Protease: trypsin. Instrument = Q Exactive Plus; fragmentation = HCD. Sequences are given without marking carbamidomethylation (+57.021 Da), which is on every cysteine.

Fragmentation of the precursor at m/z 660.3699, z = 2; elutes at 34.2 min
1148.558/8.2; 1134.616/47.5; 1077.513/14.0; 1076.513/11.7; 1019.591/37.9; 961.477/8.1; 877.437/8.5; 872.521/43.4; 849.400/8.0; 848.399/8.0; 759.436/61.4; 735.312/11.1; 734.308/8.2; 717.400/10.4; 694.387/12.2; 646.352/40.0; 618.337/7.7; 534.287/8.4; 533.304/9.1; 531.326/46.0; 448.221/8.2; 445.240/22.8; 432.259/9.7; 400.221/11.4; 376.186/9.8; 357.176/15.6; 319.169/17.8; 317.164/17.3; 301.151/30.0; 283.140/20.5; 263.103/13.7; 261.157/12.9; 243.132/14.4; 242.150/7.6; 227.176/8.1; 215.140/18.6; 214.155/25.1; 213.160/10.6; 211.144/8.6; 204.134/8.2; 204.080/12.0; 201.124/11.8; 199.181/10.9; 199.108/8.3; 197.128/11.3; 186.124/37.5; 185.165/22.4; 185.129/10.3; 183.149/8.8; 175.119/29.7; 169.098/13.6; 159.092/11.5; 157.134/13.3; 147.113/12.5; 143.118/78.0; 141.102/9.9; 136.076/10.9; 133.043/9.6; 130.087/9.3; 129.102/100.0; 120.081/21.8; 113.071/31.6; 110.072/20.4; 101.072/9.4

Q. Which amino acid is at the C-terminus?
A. That is arginine (R).

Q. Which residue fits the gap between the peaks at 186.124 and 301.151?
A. Measured gap 115.027 versus residue mass 115.027: a match to aspartate (D).

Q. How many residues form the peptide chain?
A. 12 residues.

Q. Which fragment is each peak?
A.
- 175.12: y1
- 432.26: y4
- 531.33: y5
- 646.35: y6
- 759.44: y7
- 872.52: y8
- 1019.59: y9
- 1134.62: y10
- 186.12: b2
- 301.15: b3
- 448.22: b4
- 169.10: b2-NH3
- 283.14: b3-H2O
- 376.19: internal DFL
- 120.08: imm(F)

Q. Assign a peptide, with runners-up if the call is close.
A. {"GKDFLLDVIGSR": "99%"}

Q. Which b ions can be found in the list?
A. b2, b3 and b4.